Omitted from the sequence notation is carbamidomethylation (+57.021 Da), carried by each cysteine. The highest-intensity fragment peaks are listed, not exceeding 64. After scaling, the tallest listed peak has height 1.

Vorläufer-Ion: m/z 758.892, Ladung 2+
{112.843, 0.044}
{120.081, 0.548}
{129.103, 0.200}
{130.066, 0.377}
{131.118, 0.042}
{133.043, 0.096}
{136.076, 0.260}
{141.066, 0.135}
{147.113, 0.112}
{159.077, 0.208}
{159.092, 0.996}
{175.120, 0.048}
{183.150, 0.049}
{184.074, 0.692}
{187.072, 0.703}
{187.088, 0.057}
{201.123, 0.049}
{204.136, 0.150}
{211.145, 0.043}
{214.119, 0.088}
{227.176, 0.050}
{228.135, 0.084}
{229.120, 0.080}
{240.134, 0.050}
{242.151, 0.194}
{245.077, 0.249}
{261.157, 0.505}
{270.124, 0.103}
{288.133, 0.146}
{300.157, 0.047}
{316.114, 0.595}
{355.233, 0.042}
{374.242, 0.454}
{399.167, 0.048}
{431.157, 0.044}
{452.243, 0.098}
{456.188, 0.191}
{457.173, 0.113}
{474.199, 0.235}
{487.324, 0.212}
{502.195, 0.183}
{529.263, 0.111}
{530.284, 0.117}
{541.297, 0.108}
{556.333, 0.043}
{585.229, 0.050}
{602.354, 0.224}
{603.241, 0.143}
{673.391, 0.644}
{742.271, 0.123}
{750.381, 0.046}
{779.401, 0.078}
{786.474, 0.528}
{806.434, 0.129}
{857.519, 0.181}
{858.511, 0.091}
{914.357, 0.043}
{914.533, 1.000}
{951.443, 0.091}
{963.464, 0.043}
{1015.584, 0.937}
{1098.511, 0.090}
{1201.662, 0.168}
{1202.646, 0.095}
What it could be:
* ADEWTGAIADILGGK - secure
Chemical formula: C67H105N17O23 | Monoisotopic mass: 1515.7569 Da | Cleavages seen: 13 of 14 | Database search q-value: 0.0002 | From protein: Alanine--tRNA ligase (NEMVEDRAFT_v1g189992, A7SHU9) | Order taken from the database: A1-D2
Fragment annotation:
147.113	y1
204.136	y2
261.157	y3
374.242	y4
487.324	y5
602.354	y6
673.391	y7
786.474	y8
857.519	y9
914.533	y10
1015.584	y11
1201.662	y12
187.072	b2
316.114	b3
502.195	b4
603.241	b5
129.103	y1-H2O
585.229	b5-H2O
159.077	a2
474.199	a4
750.381	p-NH3 2+
201.123	internal DI-CO
227.176	internal IL
228.135	internal LGG
229.120	internal DI
242.151	internal GAI
245.077	internal DE
270.124	internal WT-H2O
288.133	internal WT
300.157	internal IAD
431.157	internal DEW
159.092	immonium W

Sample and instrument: Sample species: Nematostella vectensis. Sample details: material: whole polyps (3 females pooled); strain: North Carolina population; treatment: control (20 °C, normal conditions). Cleavage enzyme: trypsin. Instrument used: Q Exactive. Fragmentation used: HCD.